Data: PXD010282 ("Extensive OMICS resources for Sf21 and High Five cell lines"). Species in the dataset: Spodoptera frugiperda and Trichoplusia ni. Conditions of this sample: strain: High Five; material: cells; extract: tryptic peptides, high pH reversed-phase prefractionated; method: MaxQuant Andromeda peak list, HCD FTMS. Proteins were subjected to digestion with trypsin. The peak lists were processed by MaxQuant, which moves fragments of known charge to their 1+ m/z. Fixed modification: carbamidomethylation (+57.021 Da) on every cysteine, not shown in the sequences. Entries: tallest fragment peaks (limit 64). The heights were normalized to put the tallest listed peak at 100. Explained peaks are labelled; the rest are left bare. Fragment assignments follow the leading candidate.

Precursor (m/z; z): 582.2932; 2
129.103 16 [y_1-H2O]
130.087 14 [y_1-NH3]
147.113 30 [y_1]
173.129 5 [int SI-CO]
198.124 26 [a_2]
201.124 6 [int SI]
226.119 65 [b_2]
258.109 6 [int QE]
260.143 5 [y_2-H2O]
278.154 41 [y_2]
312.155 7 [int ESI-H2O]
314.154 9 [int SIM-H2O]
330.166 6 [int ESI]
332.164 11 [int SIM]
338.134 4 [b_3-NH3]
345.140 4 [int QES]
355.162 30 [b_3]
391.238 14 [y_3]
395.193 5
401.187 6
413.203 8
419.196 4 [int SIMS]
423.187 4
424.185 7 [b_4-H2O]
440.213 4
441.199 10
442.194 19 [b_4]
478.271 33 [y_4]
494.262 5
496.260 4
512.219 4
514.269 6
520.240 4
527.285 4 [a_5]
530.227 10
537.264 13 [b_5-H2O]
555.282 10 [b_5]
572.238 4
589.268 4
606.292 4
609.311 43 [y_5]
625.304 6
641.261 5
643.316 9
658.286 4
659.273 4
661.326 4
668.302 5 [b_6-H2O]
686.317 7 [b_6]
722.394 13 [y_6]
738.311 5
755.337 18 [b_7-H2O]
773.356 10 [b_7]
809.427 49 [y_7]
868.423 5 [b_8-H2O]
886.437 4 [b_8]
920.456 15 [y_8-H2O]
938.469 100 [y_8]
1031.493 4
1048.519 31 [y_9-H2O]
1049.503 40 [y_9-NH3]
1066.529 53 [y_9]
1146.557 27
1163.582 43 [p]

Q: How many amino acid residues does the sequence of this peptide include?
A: Length: 10 residues.

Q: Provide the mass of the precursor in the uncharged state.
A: Using (m/z − 1.00728) × 2, the mass is 1162.572 Da.

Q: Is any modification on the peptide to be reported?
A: No modification to report.

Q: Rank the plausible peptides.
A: PQESIMSLMK
Estimated confidence: confident, 99%
Competing matches: none in contention

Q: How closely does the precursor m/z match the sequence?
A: Calculated m/z: 582.2936; error: -0.7 ppm.

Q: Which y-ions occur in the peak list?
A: y1, y2, y3, y4, y5, y6, y7, y8 and y9.